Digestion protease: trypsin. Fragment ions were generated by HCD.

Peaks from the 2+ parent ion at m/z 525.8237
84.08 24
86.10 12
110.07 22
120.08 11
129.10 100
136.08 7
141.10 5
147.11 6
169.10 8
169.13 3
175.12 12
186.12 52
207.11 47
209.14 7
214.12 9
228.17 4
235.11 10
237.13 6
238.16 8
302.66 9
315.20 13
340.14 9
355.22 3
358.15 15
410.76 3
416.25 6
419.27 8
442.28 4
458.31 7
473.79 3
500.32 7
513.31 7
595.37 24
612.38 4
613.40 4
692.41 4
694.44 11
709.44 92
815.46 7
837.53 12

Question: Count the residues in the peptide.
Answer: 10 residues.

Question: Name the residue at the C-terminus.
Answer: Arginine (R)

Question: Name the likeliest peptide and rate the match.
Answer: NVKPVAGPLR - very high

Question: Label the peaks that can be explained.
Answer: 84.08: immonium K-17, 86.10: immonium L/I, 175.12: y1, 186.12: a2, 214.12: b2, 355.22: y7^2, 410.76: y8-17^2, 419.27: y8^2, 442.28: y4, 513.31: y5, 612.38: y6, 692.41: y7-17, 709.44: y7, 837.53: y8

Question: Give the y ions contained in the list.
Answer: y1, y4, y5, y6, y7 and y8.